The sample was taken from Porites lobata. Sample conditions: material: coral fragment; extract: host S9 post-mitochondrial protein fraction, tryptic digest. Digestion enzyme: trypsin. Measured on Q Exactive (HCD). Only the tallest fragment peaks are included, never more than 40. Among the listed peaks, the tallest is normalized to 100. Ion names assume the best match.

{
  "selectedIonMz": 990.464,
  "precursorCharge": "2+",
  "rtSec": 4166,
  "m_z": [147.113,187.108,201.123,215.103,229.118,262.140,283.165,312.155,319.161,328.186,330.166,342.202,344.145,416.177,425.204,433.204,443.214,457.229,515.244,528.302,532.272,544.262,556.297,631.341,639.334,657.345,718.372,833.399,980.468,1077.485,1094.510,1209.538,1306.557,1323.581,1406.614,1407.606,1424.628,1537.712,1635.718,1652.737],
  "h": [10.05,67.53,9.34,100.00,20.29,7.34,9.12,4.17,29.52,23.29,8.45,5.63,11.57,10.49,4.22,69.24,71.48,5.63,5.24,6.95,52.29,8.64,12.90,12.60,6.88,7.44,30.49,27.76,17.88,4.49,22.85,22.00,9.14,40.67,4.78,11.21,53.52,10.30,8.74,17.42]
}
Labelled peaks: 147.113: y1 +K | 262.140: y2 +D | 319.161: y3 +G | 433.204: y4 +N | 532.272: y5 +V | 631.341: y6 +V | 718.372: y7 +S | 833.399: y8 +D | 980.468: y9 +F | 1094.510: y10 +N | 1209.538: y11 +D | 1323.581: y12 +N | 1424.628: y13 +T | 1537.712: y14 +L | 1652.737: y15 +D | 215.103: b2 +DV | 328.186: b3 +I | 443.214: b4 +D | 556.297: b5 +L | 657.345: b6 +T | 416.177: y4-NH3 | 515.244: y5-NH3 | 1077.485: y10-NH3 | 1306.557: y12-NH3 | 1406.614: y13-H2O | 1407.606: y13-NH3 | 1635.718: y15-NH3 | 425.204: b4-H2O | 639.334: b6-H2O | 187.108: a2 | 528.302: a5 | 201.123: int(ID-CO) | 229.118: int(ID) | 312.155: int(DLT-H2O) | 330.166: int(DLT) | 342.202: int(IDL)
Proposed sequence: DVIDLTNDNFDSVVNGDK (almost certain)
PTMs: none
Chemical formula: C83H130N22O34
Matched intensity: 96%
Protein's organism: Porites lobata
Precursor neutral mass: 1978.913 Da
Termini: one end was not made by the enzyme
Order taken from the database: D1-V2